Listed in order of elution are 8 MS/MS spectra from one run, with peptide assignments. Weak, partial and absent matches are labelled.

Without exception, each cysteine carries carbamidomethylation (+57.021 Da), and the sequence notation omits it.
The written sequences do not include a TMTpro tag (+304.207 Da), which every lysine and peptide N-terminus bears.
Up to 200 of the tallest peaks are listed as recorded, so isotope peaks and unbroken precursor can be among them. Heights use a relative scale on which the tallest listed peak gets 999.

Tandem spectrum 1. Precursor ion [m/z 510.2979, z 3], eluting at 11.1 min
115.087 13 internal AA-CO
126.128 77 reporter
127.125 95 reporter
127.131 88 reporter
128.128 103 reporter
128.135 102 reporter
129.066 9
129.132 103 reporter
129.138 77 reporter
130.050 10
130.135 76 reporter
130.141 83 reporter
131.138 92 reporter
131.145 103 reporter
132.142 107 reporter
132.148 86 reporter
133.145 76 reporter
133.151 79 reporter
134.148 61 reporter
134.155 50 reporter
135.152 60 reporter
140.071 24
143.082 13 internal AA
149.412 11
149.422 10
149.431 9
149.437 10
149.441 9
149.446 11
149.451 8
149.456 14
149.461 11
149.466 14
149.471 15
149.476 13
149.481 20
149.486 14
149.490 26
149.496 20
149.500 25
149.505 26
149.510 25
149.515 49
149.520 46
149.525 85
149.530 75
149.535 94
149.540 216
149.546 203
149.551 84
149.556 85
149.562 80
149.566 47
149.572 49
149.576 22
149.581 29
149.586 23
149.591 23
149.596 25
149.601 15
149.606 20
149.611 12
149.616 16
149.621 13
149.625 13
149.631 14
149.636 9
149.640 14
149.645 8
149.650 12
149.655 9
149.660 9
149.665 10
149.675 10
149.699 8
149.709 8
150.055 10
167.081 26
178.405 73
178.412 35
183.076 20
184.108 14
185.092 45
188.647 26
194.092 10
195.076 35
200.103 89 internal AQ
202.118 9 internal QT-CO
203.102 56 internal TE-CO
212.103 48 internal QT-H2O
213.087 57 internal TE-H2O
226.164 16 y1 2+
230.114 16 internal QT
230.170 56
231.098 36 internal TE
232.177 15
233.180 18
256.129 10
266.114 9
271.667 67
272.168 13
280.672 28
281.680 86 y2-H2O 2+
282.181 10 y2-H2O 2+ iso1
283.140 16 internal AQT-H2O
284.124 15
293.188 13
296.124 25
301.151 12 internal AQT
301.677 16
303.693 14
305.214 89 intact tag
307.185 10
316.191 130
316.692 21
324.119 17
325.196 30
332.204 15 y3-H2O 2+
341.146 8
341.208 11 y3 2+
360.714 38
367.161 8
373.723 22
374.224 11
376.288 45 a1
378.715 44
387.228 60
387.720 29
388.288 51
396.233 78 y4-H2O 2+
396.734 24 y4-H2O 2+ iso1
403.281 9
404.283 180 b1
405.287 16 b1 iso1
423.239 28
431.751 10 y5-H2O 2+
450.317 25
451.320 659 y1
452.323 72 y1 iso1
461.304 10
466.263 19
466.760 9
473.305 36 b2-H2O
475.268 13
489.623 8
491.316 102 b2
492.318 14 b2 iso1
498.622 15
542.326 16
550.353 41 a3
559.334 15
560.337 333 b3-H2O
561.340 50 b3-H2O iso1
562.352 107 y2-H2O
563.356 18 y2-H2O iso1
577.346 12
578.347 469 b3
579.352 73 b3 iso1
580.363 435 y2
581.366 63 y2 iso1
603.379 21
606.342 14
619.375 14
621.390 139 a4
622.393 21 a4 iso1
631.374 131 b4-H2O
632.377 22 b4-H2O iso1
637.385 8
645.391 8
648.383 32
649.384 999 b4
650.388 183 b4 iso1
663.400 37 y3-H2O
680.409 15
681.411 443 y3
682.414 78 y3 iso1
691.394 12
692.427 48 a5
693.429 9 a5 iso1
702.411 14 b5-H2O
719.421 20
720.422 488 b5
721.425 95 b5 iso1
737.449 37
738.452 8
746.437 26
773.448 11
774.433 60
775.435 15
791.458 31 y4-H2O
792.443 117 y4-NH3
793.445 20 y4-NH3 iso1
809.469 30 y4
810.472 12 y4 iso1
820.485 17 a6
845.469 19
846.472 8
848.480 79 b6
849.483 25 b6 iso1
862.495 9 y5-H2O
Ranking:
* VSSAAQTEK, probability 99%

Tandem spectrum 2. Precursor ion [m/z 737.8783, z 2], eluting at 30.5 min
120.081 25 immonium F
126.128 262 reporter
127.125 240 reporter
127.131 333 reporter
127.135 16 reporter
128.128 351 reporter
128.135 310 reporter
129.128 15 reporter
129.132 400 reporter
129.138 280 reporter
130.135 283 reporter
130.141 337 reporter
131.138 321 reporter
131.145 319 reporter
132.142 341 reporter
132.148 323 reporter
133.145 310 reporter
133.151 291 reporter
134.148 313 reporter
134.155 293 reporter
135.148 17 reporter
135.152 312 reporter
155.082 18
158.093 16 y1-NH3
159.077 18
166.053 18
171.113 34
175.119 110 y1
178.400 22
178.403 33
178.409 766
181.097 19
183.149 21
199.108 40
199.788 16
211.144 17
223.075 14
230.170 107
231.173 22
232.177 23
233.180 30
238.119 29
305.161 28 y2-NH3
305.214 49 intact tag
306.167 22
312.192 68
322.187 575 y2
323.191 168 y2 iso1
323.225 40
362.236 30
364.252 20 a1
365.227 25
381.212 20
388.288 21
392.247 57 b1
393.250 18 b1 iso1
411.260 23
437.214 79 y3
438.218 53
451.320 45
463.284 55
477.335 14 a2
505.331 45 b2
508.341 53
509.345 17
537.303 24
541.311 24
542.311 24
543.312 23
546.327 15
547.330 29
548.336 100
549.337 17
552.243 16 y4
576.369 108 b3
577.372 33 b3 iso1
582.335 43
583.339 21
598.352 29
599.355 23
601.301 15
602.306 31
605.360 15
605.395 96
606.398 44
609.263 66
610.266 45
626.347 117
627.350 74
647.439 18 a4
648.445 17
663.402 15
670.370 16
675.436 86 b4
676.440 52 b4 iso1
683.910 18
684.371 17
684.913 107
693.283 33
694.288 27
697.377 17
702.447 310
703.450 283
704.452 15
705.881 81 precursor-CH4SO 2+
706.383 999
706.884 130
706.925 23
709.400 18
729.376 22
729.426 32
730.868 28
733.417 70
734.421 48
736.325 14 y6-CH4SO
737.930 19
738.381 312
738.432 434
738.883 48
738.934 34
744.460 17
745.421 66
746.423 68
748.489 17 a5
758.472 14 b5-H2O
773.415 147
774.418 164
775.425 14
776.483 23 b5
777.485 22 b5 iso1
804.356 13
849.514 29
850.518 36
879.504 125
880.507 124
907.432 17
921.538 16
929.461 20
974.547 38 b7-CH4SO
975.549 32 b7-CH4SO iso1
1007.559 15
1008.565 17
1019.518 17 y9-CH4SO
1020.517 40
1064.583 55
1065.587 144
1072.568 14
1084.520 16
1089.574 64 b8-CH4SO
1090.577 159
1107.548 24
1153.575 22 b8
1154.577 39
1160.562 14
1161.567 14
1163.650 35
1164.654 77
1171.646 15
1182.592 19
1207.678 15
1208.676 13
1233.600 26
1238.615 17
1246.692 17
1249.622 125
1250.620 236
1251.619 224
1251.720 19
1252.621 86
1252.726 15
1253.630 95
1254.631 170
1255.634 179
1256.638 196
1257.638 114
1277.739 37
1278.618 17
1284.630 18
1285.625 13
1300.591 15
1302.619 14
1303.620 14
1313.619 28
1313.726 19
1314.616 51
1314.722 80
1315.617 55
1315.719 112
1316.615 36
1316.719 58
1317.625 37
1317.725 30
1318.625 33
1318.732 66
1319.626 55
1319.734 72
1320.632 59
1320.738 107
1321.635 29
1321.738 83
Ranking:
* SLAVTM[Oxidation]DDFR, probability 85%
* something else, probability 15%

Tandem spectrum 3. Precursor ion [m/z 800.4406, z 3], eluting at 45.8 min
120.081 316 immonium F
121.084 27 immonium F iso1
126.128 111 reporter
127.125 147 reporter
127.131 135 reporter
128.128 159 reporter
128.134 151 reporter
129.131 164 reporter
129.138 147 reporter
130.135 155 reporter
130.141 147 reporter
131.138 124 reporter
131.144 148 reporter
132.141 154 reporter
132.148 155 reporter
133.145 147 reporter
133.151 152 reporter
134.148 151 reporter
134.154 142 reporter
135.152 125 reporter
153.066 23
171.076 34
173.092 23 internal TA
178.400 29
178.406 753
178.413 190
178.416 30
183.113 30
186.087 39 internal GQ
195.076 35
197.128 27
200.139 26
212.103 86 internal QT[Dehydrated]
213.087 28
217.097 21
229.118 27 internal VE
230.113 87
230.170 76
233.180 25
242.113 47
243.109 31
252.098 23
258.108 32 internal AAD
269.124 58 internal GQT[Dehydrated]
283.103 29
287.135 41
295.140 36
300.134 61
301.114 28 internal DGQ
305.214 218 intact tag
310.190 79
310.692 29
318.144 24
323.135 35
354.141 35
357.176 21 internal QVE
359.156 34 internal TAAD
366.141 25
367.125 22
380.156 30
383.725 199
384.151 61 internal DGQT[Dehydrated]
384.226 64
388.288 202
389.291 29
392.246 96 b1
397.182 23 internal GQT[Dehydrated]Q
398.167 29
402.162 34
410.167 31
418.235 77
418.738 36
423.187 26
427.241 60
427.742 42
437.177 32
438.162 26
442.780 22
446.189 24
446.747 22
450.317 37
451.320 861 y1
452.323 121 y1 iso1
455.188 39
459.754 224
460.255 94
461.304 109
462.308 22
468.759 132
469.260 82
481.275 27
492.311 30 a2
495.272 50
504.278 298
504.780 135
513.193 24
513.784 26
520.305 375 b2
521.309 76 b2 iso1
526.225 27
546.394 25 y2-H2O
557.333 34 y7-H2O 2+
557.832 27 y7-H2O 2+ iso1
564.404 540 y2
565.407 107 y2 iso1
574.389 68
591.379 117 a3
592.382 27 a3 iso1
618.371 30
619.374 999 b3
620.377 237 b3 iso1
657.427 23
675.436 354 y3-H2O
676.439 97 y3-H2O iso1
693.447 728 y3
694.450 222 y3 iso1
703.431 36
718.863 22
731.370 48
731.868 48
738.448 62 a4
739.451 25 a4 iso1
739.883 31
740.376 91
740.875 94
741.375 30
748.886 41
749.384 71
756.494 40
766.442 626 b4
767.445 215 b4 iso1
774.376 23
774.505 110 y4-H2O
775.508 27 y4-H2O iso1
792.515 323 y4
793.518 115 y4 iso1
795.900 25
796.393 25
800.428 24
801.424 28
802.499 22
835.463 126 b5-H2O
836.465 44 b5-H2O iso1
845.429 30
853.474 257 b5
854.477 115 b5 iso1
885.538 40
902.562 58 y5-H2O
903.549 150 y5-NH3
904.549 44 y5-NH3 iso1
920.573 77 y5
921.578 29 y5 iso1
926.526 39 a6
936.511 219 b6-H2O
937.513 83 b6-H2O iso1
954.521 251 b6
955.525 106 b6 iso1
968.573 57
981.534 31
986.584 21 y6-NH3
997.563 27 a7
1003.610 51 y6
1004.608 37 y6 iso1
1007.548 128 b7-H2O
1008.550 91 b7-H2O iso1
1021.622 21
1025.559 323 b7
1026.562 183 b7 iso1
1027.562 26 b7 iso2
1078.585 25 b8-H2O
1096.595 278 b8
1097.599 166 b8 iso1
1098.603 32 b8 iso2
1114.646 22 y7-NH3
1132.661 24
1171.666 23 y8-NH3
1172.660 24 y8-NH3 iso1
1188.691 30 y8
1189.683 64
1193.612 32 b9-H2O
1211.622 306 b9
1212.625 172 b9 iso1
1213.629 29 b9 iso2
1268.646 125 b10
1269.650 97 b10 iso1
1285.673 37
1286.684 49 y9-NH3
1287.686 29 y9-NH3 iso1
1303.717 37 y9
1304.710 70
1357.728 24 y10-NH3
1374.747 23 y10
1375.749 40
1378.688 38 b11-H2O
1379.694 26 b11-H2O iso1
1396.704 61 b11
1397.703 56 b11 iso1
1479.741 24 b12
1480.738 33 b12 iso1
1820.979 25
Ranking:
* SQVFSTAADGQT[Dehydrated]QVEIK, probability 90%

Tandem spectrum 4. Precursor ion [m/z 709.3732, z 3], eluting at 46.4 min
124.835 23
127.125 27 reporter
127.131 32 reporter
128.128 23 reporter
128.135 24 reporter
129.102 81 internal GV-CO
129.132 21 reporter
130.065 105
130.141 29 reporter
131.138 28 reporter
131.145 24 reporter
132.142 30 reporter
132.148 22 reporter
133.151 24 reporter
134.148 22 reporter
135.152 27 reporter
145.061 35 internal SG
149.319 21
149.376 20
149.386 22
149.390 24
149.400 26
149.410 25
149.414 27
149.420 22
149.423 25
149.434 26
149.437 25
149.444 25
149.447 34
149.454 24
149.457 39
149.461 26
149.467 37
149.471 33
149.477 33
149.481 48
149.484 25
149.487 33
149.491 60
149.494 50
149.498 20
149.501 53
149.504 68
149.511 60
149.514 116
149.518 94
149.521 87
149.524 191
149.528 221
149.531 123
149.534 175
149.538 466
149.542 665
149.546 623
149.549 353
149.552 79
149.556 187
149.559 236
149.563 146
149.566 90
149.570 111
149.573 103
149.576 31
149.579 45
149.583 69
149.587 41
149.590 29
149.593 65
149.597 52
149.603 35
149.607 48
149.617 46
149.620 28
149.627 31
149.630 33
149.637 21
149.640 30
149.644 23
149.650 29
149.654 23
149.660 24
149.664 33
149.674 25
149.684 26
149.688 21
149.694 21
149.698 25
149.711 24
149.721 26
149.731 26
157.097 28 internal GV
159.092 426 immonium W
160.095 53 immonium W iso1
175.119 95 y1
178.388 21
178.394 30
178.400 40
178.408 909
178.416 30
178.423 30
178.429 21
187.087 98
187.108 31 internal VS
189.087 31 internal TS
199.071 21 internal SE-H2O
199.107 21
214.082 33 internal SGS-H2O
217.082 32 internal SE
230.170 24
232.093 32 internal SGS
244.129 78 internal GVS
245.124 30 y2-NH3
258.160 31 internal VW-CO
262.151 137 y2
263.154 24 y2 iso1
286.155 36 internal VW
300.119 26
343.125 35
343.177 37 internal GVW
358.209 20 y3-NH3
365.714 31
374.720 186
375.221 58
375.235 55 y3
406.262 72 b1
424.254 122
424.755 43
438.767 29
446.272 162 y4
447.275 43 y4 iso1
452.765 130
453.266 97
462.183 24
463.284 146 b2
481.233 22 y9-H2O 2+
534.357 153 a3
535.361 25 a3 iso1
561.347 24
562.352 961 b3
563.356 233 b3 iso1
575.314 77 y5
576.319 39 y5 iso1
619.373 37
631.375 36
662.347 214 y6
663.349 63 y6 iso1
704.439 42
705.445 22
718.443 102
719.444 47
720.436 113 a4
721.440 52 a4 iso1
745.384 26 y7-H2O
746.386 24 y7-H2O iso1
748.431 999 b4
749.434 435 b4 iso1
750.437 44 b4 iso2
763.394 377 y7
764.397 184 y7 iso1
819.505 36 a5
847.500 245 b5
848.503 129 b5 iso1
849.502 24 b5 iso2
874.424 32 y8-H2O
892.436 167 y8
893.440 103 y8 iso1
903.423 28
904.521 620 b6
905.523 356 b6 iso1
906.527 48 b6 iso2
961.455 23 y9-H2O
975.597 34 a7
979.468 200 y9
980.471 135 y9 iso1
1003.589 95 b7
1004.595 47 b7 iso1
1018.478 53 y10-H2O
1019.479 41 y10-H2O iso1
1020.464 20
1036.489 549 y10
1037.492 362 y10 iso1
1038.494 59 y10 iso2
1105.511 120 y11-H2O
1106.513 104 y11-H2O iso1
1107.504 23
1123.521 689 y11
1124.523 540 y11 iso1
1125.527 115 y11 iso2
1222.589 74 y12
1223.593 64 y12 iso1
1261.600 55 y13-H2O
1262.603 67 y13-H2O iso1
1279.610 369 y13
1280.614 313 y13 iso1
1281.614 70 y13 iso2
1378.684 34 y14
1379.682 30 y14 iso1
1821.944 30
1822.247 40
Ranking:
* TGVWVGVSGSETSEALSR, probability 99%

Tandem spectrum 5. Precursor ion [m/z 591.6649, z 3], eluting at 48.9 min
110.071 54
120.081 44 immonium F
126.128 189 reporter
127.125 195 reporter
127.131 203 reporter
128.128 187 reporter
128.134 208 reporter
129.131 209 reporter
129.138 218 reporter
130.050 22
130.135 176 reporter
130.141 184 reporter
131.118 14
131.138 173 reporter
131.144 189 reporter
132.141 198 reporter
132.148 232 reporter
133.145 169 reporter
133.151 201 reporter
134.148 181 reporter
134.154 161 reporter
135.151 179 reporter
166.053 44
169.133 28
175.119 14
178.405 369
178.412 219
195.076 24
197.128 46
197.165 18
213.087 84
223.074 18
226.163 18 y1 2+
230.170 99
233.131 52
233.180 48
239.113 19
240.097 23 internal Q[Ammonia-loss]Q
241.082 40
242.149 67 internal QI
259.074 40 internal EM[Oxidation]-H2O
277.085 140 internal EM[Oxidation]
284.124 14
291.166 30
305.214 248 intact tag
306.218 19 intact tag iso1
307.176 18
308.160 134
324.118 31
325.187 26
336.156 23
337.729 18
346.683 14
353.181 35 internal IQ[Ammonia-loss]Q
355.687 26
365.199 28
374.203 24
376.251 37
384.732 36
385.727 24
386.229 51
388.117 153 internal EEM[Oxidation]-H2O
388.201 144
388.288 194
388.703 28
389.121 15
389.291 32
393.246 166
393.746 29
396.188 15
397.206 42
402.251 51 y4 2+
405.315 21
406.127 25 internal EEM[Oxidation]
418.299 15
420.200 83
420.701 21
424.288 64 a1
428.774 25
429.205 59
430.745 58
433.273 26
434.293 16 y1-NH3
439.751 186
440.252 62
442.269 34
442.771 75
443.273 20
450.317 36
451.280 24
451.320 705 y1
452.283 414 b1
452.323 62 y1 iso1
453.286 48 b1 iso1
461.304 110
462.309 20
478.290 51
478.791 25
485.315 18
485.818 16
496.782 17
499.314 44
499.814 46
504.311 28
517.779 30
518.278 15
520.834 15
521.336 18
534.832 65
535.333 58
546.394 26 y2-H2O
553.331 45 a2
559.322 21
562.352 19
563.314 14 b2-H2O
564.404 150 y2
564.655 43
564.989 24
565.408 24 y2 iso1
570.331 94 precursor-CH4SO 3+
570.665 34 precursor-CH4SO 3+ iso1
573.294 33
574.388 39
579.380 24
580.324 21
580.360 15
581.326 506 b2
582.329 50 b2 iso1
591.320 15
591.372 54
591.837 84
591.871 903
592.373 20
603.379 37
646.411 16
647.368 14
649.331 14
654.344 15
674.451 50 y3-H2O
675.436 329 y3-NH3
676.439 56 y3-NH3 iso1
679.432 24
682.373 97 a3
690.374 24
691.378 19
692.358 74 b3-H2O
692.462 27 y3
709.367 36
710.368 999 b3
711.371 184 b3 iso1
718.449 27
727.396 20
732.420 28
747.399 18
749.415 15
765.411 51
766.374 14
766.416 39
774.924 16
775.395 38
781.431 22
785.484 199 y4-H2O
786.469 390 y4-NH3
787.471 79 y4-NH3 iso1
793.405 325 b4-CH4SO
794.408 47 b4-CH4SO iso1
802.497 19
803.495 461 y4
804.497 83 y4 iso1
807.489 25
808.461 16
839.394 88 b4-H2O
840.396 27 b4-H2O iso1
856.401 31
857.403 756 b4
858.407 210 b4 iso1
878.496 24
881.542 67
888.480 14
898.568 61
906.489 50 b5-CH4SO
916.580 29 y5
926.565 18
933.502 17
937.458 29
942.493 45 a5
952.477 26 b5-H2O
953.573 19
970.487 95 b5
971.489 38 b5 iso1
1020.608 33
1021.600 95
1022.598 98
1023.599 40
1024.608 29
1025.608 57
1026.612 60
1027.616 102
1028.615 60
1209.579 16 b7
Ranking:
* FEEM[Oxidation]IQ[Ammonia-loss]QIK, probability 75%
* something else, probability 25%

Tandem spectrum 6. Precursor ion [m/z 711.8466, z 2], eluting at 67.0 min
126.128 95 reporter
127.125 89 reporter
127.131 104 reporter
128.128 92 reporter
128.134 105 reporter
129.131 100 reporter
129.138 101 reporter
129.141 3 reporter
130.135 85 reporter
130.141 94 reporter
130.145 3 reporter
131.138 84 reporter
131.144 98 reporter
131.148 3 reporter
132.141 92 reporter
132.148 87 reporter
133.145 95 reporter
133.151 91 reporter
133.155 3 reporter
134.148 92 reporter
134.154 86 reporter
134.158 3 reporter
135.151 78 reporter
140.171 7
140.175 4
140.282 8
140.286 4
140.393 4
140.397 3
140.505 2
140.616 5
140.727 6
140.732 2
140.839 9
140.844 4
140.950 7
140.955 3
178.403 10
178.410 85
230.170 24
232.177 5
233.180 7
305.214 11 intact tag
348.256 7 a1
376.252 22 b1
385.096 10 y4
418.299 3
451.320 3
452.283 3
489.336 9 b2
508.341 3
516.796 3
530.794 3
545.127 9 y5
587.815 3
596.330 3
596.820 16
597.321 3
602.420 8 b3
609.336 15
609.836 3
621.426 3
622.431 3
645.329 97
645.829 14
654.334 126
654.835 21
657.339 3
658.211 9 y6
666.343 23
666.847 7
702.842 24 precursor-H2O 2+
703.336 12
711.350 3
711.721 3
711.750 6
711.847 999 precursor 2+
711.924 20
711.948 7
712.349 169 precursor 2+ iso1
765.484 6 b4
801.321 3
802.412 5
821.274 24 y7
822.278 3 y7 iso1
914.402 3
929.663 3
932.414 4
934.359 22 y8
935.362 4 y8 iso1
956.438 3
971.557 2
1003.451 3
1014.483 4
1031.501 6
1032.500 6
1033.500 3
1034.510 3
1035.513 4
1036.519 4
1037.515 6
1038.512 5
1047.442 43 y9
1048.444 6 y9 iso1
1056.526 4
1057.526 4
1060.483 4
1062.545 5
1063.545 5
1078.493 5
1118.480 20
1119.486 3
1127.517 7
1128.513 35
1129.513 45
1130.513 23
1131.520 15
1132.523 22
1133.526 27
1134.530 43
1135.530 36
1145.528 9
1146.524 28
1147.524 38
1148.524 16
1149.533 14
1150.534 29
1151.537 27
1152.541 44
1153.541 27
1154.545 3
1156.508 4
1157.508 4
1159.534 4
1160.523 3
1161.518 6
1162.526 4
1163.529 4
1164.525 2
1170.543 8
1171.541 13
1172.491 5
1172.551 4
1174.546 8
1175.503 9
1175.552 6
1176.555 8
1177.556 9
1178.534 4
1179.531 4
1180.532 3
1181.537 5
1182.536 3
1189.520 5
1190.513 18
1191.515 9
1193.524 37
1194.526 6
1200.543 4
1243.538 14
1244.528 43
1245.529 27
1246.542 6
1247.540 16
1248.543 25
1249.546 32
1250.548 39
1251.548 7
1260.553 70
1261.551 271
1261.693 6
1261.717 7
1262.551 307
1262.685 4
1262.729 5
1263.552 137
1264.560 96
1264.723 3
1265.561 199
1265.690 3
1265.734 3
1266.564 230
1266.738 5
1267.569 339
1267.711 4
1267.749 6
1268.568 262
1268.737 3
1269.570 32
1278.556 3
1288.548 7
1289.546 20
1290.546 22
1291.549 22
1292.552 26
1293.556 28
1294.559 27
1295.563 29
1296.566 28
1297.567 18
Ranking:
* ALLYLCGGDD with a sodium ion in place of a proton (+21.982 Da); the site is not settled, probability 40%
* something else, probability 60%

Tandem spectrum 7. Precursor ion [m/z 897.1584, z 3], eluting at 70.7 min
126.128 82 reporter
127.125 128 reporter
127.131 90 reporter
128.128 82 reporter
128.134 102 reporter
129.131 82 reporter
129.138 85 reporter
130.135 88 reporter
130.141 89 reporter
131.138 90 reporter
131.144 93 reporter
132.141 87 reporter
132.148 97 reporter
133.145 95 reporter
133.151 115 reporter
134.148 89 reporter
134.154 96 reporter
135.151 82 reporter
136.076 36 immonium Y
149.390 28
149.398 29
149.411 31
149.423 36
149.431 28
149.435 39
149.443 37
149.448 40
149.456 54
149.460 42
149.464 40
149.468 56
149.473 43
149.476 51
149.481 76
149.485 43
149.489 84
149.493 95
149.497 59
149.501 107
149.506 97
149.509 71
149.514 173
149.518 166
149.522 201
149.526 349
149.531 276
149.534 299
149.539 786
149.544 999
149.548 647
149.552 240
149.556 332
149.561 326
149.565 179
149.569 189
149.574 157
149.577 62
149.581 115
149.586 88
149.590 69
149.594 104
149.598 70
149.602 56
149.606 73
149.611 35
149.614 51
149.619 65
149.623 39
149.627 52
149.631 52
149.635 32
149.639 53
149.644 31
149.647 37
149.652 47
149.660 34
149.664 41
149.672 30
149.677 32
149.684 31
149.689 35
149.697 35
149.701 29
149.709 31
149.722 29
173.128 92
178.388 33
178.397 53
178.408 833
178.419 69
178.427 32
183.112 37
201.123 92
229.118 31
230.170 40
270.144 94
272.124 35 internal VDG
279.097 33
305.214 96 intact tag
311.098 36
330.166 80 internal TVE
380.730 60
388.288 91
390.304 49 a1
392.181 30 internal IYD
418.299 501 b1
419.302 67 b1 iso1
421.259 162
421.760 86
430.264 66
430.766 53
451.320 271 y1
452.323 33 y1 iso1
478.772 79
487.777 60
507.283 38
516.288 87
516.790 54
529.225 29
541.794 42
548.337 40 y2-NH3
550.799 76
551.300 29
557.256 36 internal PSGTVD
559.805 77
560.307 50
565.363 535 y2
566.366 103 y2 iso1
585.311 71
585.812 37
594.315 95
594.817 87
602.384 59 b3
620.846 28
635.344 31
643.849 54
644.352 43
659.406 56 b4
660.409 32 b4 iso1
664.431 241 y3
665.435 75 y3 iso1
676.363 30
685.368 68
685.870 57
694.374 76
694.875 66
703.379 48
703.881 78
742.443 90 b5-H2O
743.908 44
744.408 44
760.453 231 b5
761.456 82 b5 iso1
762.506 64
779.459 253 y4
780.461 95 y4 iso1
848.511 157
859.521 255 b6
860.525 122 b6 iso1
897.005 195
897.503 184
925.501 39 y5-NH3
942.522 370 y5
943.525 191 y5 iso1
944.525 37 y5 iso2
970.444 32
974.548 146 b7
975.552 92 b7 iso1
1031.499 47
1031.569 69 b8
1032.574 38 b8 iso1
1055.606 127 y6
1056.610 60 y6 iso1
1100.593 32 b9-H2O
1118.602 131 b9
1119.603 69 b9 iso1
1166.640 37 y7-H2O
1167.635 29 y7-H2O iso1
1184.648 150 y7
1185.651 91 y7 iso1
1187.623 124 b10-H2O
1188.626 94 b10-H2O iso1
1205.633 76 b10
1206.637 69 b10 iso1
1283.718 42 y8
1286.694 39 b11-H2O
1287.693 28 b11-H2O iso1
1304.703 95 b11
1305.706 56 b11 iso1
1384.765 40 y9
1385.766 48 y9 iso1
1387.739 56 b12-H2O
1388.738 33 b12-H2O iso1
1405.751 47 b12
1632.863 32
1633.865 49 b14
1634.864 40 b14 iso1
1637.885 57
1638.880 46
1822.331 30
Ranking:
* LPSGTVDGSSVTVEIYDVNK isolated at M+1, probability 99%

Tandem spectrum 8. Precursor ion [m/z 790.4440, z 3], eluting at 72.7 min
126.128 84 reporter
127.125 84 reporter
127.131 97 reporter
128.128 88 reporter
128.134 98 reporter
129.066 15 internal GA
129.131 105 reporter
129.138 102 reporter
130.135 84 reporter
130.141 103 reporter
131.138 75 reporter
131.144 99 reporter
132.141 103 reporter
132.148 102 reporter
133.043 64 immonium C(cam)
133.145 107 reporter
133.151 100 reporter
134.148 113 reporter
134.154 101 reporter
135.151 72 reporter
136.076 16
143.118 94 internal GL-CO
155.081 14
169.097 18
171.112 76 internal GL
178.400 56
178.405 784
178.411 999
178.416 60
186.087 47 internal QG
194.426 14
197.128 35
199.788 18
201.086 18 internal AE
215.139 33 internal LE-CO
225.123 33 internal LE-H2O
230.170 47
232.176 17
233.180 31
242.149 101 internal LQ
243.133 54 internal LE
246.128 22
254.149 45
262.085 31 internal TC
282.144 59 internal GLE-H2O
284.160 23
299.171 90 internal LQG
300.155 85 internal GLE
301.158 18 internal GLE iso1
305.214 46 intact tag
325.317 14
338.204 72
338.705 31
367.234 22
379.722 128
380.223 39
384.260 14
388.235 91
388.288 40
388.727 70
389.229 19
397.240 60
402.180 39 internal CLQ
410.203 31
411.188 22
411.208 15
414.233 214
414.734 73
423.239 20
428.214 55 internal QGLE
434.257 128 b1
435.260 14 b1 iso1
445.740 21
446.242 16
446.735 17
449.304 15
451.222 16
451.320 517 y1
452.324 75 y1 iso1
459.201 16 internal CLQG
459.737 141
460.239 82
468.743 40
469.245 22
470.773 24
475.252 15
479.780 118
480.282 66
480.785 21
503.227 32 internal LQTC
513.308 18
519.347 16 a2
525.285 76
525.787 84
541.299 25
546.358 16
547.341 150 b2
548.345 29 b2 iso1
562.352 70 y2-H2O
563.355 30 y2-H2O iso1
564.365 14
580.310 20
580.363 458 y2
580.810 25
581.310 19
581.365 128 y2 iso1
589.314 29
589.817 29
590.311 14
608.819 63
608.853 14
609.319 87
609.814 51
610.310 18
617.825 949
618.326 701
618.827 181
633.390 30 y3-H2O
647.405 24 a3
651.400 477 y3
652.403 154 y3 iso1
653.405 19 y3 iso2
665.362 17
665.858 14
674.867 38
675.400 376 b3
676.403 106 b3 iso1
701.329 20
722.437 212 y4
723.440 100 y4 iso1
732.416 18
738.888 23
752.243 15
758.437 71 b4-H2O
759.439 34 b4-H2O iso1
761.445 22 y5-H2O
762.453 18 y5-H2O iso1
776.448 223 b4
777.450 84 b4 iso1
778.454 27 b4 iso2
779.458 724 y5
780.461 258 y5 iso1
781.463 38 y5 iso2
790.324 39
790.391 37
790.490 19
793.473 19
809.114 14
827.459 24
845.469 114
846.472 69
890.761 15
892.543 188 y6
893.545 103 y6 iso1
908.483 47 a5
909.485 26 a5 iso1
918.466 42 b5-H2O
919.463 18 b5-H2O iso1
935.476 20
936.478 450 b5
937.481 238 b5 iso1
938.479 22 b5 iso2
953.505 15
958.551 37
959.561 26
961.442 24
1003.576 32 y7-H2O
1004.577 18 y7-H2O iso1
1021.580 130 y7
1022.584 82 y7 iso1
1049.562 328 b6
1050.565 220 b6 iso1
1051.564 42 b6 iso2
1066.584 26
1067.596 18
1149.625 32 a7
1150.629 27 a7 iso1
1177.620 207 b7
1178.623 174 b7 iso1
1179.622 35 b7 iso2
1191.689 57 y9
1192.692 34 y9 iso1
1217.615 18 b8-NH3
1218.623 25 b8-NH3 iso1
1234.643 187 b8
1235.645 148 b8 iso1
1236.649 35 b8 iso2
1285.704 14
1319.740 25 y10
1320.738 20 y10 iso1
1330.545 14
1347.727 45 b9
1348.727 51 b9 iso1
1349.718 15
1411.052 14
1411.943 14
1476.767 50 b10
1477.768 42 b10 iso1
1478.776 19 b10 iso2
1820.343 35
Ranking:
* ELQTCLQGLELGAAEK isolated at M+1, probability 99%

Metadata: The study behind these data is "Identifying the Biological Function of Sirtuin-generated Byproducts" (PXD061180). The origin of the sample is Homo sapiens. The digesting enzyme was trypsin. These are HCD spectra acquired on Orbitrap Fusion Lumos.